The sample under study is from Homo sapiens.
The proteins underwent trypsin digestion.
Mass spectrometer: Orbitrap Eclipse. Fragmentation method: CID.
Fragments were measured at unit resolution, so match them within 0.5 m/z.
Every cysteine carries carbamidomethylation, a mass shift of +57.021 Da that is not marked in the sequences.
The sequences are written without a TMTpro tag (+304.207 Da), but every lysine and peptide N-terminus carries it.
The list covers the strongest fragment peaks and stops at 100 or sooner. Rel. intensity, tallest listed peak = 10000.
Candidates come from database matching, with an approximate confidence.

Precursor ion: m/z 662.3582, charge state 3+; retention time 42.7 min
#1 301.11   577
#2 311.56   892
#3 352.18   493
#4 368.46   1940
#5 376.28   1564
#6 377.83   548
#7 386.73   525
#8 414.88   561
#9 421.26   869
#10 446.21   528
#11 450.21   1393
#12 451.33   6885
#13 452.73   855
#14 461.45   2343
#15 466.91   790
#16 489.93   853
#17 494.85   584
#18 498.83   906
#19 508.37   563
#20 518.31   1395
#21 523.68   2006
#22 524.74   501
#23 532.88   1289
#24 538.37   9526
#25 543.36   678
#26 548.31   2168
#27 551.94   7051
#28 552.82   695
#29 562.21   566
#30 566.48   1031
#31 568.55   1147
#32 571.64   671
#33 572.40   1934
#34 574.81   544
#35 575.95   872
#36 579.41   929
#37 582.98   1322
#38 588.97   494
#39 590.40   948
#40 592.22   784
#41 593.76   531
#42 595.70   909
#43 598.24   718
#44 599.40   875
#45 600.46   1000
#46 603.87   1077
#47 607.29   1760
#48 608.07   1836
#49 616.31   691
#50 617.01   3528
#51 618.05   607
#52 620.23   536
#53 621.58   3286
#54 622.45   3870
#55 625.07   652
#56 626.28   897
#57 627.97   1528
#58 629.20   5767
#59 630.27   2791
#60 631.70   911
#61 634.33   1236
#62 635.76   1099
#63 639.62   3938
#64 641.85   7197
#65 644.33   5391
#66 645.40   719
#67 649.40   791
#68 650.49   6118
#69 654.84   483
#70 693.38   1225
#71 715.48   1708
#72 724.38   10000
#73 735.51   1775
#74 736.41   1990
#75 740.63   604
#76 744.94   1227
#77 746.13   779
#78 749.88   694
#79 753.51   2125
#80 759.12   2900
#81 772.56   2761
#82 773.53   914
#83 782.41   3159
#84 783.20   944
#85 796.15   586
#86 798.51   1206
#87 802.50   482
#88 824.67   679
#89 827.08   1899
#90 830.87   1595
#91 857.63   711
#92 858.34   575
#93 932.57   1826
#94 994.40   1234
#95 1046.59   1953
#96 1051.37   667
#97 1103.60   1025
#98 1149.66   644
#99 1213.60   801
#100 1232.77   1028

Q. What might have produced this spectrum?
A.
#1 APVSICGGGENTSK - near certain, 99%

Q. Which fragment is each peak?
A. 376.28 (b1); 451.33 (y1); 498.83 (y7++); 538.37 (y2); 543.36 (b9-H2O++); 572.40 (b3); 607.29 (y9++); 617.01 (b10++); 622.45 (y3-NH3); 639.62 (y3); 715.48 (b12-H2O++); 724.38 (b12++); 736.41 (y4-NH3); 753.51 (y4); 759.12 (b13-H2O++); 772.56 (b5); 773.53 (b5 isotope); 932.57 (b6); 1046.59 (b8); 1103.60 (b9); 1213.60 (y9); 1232.77 (b10)

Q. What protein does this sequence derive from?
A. E3 ubiquitin-protein ligase Praja-1 (PJA1, Q8NG27), residues 236 to 249.

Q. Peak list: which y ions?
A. y1, y2, y3, y4, y7 and y9.